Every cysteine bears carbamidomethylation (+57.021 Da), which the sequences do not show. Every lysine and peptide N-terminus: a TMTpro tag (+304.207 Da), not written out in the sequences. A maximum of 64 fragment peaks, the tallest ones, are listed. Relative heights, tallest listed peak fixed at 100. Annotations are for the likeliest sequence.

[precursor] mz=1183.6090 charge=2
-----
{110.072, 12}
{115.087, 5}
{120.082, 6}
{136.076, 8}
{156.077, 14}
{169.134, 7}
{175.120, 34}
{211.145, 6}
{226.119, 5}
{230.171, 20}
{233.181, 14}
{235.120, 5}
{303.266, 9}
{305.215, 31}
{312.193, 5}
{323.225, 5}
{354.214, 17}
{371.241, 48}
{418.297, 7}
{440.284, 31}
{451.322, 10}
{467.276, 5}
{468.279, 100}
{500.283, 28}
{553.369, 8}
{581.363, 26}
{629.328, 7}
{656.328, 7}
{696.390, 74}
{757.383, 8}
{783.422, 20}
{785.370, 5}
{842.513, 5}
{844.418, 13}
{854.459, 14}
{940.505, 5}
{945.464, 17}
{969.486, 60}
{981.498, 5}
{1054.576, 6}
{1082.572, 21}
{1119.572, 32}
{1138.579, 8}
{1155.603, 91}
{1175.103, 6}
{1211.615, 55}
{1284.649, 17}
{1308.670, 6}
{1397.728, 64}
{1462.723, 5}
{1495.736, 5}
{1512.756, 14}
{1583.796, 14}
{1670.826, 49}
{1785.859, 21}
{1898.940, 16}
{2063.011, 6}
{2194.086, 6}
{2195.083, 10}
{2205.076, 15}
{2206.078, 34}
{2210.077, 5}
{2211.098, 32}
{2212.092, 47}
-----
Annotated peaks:
* 175.120 = y1
* 371.241 = y3
* 500.283 = y4
* 629.328 = y5
* 757.383 = y6
* 844.418 = y7
* 945.464 = y8
* 1155.603 = y10
* 1284.649 = y11
* 1397.728 = y12
* 1512.756 = y13
* 1583.796 = y14
* 1670.826 = y15
* 1785.859 = y16
* 1898.940 = y17
* 468.279 = b1
* 581.363 = b2
* 696.390 = b3
* 783.422 = b4
* 854.459 = b5
* 969.486 = b6
* 1082.572 = b7
* 1211.615 = b8
* 1308.670 = b9
* 354.214 = y3-NH3
* 1138.579 = y10-NH3
* 1495.736 = y13-NH3
* 440.284 = a1
* 553.369 = a2
* 1054.576 = a7
* 1175.103 = parent-NH3++
* 211.145 = internal PI
* 312.193 = internal PIT
* 656.328 = internal PITSQE
* 136.076 = Y immonium
* 305.215 = cleaved tag
ID: YIDSADLEPITSQEEPVR
Probability: 99%
Chemical formula: C97[13C]7H165N23[15N]2O37
Monoisotopic mass: 2365.1974 Da
Mass error: +2.6 ppm
Intensity explained: 74%
Bond coverage: 16 of 17
From protein: CTP synthase 1 (CTPS1, P17812)
Measured neutral mass: 2365.203 Da
Residues the ladder does not order: P16-V17

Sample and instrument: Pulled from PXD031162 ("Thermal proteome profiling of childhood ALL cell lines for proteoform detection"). Species: Homo sapiens. Sample conditions: material: cells; health: childhood B cell precursor acute lymphoblastic leukemia; extract: soluble protein after heat treatment; fraction: 55. The protease here was trypsin. MS instrument: Q Exactive HF | fragmentation: HCD.